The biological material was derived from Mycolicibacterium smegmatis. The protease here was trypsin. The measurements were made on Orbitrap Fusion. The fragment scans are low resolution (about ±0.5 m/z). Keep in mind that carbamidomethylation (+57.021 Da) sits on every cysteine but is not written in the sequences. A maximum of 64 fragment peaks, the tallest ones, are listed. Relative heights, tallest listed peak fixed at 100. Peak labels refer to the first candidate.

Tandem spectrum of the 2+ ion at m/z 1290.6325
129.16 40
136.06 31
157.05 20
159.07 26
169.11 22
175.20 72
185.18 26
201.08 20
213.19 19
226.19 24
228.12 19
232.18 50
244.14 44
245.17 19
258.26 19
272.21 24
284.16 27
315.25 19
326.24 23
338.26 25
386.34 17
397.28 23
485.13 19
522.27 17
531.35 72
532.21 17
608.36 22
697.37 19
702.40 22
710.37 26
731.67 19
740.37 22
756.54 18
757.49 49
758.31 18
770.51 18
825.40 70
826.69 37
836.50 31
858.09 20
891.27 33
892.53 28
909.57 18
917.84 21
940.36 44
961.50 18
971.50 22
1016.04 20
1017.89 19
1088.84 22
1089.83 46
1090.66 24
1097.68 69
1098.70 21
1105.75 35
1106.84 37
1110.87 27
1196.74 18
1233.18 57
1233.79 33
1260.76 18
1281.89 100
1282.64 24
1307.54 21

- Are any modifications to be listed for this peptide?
  No.

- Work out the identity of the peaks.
  175.20 -> y1 | 232.18 -> y2 | 531.35 -> y5 | 757.49 -> y7 | 1097.68 -> y10 | 1233.18 -> y21²⁺ | 272.21 -> b2 | 710.37 -> b5 | 825.40 -> b6 | 940.36 -> b7 | 157.05 -> y1-H2O | 740.37 -> y7-NH3 | 244.14 -> a2 | 1281.89 -> p-H2O²⁺ | 136.06 -> Imm-Y | 532.21 -> y5 13C | 758.31 -> y7 13C | 1098.70 -> y10 13C

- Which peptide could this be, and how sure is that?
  {"DRYFQDDVLSEDKLVPEGIEGR": "confident"}

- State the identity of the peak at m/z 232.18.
  m/z 232.18 is assigned as y2, that is, the last 2 residues (GR), charge 1+.